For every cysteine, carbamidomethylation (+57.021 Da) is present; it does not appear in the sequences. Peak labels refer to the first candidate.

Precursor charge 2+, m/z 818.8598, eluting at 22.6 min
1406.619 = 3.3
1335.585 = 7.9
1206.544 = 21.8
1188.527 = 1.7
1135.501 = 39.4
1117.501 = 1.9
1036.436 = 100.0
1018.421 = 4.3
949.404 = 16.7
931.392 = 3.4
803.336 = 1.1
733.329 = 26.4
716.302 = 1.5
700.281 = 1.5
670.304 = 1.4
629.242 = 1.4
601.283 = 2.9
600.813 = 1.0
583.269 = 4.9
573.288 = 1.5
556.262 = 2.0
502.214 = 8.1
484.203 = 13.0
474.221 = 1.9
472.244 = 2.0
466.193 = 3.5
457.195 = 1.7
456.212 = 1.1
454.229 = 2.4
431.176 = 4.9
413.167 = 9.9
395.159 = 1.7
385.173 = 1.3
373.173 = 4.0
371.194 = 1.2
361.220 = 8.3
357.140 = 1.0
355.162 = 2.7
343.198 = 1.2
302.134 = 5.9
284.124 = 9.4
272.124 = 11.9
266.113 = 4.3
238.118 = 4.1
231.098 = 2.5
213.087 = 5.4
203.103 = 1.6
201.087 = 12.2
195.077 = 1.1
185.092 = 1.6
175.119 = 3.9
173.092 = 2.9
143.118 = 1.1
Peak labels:
175.119,y1+
361.220,y3+
733.329,y6+
949.404,y8+
1036.436,y9+
1135.501,y10+
1206.544,y11+
1335.585,y12+
1406.619,y13+
231.098,b2+
302.134,b3+
431.176,b4+
502.214,b5+
601.283,b6+
716.302,y6-NH3+
803.336,y7-NH3+
931.392,y8-H2O+
1018.421,y9-H2O+
1117.501,y10-H2O+
1188.527,y11-H2O+
213.087,b2-H2O+
284.124,b3-H2O+
413.167,b4-H2O+
484.203,b5-H2O+
583.269,b6-H2O+
670.304,b7-H2O+
203.103,a2+
474.221,a5+
573.288,a6+
173.092,internal-TA
185.092,internal-SP
201.087,internal-AE
272.124,internal-AEA
371.194,internal-AEAV
373.173,internal-TAEA
Top candidate: ETAEAVSESPCDSVR, 99%
Modifications: only the fixed ones
Elemental formula: C64H105N19O29S
Precursor error: +0.3 ppm
Bonds covered: 9 of 14
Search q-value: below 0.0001
Source protein: Uncharacterized protein (SMACR_01548, A0A8S9A1K7)
Specificity: one end was not made by the enzyme

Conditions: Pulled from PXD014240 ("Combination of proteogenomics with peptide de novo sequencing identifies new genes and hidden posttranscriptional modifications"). Derived from Sordaria macrospora. The sample: strain: R19027 (wild type); genotype: wild type; genome: PRJNA391581; material: mycelium; time: 7 days; medium: BMM liquid medium; method: trypsin digestion, pH 8. Digestion was done with trypsin.